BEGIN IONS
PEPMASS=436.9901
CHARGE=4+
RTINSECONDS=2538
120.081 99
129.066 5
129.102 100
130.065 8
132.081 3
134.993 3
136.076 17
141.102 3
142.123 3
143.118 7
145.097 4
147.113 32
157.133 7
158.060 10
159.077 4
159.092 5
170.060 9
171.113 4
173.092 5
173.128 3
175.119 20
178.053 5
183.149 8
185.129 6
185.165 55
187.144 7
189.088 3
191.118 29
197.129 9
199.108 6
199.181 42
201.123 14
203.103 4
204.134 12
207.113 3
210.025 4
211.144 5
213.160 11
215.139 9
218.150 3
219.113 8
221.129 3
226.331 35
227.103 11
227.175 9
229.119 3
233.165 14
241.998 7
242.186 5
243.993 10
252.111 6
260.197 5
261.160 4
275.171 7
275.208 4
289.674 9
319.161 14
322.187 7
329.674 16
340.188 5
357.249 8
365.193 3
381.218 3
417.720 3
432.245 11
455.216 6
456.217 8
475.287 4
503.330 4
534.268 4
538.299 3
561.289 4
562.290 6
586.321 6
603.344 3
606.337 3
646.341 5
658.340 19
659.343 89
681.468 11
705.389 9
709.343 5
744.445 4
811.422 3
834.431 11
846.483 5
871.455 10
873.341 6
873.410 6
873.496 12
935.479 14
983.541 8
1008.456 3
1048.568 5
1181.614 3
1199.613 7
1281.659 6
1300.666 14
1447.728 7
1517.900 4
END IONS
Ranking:
#1 LIAFTSEHSHFSLKK | 99%
Mods: none | Formula: C81H125N21O22 | Backbone bonds with an ion: 8 of 14 | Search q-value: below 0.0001 | Protein match: Glutamate decarboxylase 2 (Gad2, Q05683) | Residues: 273-287 | Species: Rattus norvegicus | Observed mass: 1743.931 Da | Residues the ladder does not order: S6-E7, S9-L13
Annotation: imm F 120.081, y1-H2O 129.102, y1 147.113, a2 199.181, b2 227.175, y2 275.208, y7 846.483, y8 983.541, y10-H2O 1181.614, y10 1199.613, y11 1300.666, y12 1447.728

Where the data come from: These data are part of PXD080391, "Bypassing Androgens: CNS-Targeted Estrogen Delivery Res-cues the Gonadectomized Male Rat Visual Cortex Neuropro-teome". Sample source (organism): Rattus norvegicus. Conditions of this sample: strain: Brown Norway; material: visual cortex; treatment: orchiectomy. Enzymatic digestion was performed using trypsin. The spectra were recorded on Orbitrap Exploris 480.